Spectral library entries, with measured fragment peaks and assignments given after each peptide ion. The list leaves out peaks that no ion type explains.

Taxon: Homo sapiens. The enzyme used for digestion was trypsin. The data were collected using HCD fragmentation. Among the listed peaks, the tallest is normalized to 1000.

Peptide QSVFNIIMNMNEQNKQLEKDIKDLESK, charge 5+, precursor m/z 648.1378
101.072 = 81 (a1)
104.054 = 299 (imm(M))
120.082 = 393 (imm(F))
129.103 = 222 (y1-H2O)
147.115 = 102 (y1)
234.147 = 308 (y2)
246.093 = 218 (MN internal)
262.121 = 158 (FN internal)
315.168 = 76 (b3)
416.744 = 92 (y7++)
476.277 = 135 (y4)
558.271 = 241 (b5-H2O)
559.260 = 149 (b5-NH3)
576.282 = 357 (b5)
591.304 = 94 (y5)
671.356 = 298 (b6-H2O)
672.344 = 536 (b6-NH3)
687.030 = 136 (y17+++)
689.367 = 408 (b6)
719.399 = 83 (y6)
730.714 = 145 (y18+++)
768.729 = 409 (y19+++)
812.409 = 1000 (y20+++)
850.103 = 181 (y21+++)
850.437 = 367 (y21+++ isotope)
947.505 = 108 (y8)
1021.529 = 83 (y17-NH3++)
1030.049 = 118 (y17++)
1095.572 = 110 (y18++)
Assignment confidence: 99%

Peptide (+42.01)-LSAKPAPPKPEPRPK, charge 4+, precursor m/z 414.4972
129.102 = 316 (y1-H2O)
130.086 = 15 (y1-NH3)
131.081 = 37 (SA-CO internal)
141.102 = 88 (PA-CO internal)
147.113 = 24 (y1)
159.076 = 23 (SA internal)
169.097 = 82 (PA internal)
195.113 = 18 (PP internal)
199.108 = 27 (PE-CO internal)
225.123 = 25 (b2-H2O)
226.155 = 185 (y2-H2O)
227.103 = 32 (PE internal)
249.163 = 73 (y4++)
266.150 = 17 (PAP internal)
323.207 = 150 (PPK internal)
349.209 = 60 (y9+++)
362.211 = 69 (y6++)
400.267 = 21 (y3)
405.239 = 28 (y11+++)
424.254 = 20 (b4-H2O)
426.258 = 63 (y7++)
442.265 = 142 (b4)
474.784 = 104 (y8++)
497.319 = 229 (y4)
514.798 = 21 (y9-NH3++)
521.303 = 15 (b5-H2O)
523.311 = 1000 (y9++)
539.318 = 19 (b5)
549.303 = 73 (PPKPE internal)
558.829 = 62 (y10++)
607.355 = 118 (y11++)
626.364 = 20 (y5)
723.414 = 418 (y6)
851.508 = 41 (y7)
948.561 = 159 (y8)
1045.615 = 55 (y9)
Assignment confidence: 98%

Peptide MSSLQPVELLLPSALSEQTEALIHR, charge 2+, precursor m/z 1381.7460
104.053 = 34 (imm(M))
175.119 = 206 (y1)
288.102 = 101 (b3-H2O)
306.112 = 27 (b3)
312.178 = 118 (y2)
326.172 = 170 (PVE internal)
401.186 = 86 (b4-H2O)
416.215 = 35 (SSLQ internal)
419.197 = 37 (b4)
439.256 = 196 (PVEL internal)
547.256 = 47 (b5)
552.340 = 260 (PVELL internal)
609.384 = 51 (y5)
665.425 = 130 (PVELLL internal)
872.417 = 39 (b8)
967.499 = 26 (b9-H2O)
985.501 = 76 (b9)
1098.583 = 83 (b10)
1183.608 = 43 (y10)
1296.695 = 45 (y11)
1367.728 = 37 (y12)
1534.786 = 33 (y14-NH3)
1551.817 = 1000 (y14)
1664.901 = 225 (y15)
1777.984 = 135 (y16)
1891.053 = 43 (y17)
2216.241 = 42 (y20)
Assignment confidence: 99%

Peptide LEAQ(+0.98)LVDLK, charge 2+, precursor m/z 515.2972
129.103 = 157 (y1-H2O)
130.087 = 21 (y1-NH3)
147.113 = 97 (y1)
173.093 = 33 (EA-CO internal)
201.088 = 85 (EA internal)
213.160 = 12 (LV internal)
215.140 = 773 (a2)
242.187 = 19 (y2-H2O)
243.135 = 509 (b2)
260.197 = 249 (y2)
312.119 = 17 (EAQ(+0.98)-H2O internal)
314.171 = 125 (b3)
328.187 = 82 (LVD internal)
330.130 = 28 (EAQ(+0.98) internal)
375.226 = 199 (y3)
425.204 = 28 (b4-H2O)
443.214 = 31 (b4)
474.296 = 136 (y4)
587.379 = 172 (y5)
716.420 = 134 (y6)
787.458 = 1000 (y7)
898.489 = 69 (y8-H2O)
916.502 = 288 (y8)
Assignment confidence: 99%

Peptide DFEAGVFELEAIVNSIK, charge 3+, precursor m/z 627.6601
102.056 = 276 (imm(E))
120.081 = 801 (imm(F))
129.103 = 234 (y1-H2O)
130.087 = 75 (y1-NH3)
147.113 = 165 (y1)
157.098 = 75 (GV internal)
201.087 = 72 (EA internal)
215.140 = 190 (EL-CO internal)
225.124 = 69 (EL-H2O internal)
235.108 = 1000 (a2)
243.135 = 173 (EL internal)
249.124 = 92 (FE-CO internal)
258.109 = 101 (EAG internal)
260.198 = 99 (y2)
263.104 = 327 (b2)
277.119 = 347 (FE internal)
301.152 = 42 (VNS internal)
314.171 = 84 (LEA internal)
347.230 = 122 (y3)
390.205 = 40 (FEL internal)
392.146 = 183 (b3)
461.274 = 272 (y4)
463.182 = 39 (b4)
520.207 = 148 (b5)
560.342 = 584 (y5)
591.277 = 38 (a6)
619.275 = 175 (b6)
656.398 = 79 (y6-NH3)
673.426 = 354 (y6)
744.463 = 653 (y7)
766.341 = 86 (b7)
873.506 = 448 (y8)
895.385 = 119 (b8)
986.586 = 240 (y9)
1115.631 = 100 (y10)
1262.701 = 116 (y11)
Assignment confidence: 99%